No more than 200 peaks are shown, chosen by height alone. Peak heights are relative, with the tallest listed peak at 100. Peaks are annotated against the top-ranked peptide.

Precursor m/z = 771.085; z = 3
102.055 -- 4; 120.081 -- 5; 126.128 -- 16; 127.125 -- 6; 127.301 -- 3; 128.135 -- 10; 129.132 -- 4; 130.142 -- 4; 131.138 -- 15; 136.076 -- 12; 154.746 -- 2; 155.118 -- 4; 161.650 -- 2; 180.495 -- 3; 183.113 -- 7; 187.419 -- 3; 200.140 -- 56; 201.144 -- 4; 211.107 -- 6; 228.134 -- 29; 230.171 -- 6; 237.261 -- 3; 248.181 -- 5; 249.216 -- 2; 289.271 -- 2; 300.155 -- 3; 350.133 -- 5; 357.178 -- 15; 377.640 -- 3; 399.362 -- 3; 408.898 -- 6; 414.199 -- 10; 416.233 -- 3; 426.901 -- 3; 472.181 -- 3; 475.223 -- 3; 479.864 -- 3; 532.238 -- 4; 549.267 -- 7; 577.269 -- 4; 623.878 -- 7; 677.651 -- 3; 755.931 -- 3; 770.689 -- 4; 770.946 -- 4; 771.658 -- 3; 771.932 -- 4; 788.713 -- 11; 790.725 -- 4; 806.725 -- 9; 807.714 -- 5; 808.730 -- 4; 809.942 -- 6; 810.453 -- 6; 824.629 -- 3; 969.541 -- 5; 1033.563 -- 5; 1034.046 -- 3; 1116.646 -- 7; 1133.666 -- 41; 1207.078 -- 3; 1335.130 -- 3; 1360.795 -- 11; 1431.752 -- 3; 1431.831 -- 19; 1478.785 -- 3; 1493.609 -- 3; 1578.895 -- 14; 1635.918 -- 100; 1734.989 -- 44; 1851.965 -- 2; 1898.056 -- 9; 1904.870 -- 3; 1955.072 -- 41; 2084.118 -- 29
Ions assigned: 102.055 E immonium; 120.081 F immonium; 126.128 tag reporter; 127.125 tag reporter; 128.135 tag reporter; 129.132 tag reporter; 130.142 tag reporter; 131.138 tag reporter; 136.076 Y immonium; 200.140 a2+; 201.144 a2+ isotope; 211.107 b2-NH3+; 228.134 b2+; 230.171 cleaved tag; 300.155 LEG internal; 350.133 EGY internal; 357.178 b3+; 414.199 b4+; 549.267 a5+; 577.269 b5+; 623.878 y8++; 1033.563 y16-H2O++; 1034.046 y16-NH3++; 1116.646 y7-NH3+; 1133.666 y7+; 1360.795 y9+; 1431.831 y10+; 1578.895 y11+; 1635.918 y12+; 1734.989 y13+; 1898.056 y14+; 1955.072 y15+; 2084.118 y16+
Best match: NLEGYVGFANLPNQVYRK(tmt) (99%)
Modified residues: a TMT 6/10/11-plex tag on K18 | Matched intensity: 78% | Bond coverage: 10 of 17 | Protein: Septin-7 (Septin7, O55131) | Species: Mus musculus | Neutral mass: 2310.233 Da

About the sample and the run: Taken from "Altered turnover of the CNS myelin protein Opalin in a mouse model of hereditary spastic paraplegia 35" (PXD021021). Organism(s): Mus musculus. Experimental condition: material: brain myelin; mixed conditions: wild type and FA2H knockout at 6, 13 and 17 months. The peptides come from proteins digested with trypsin. Acquisition was done on LTQ Orbitrap Velos. These are deconvoluted peaks, so an ion of higher charge, the precursor included, can appear at its 1+ m/z.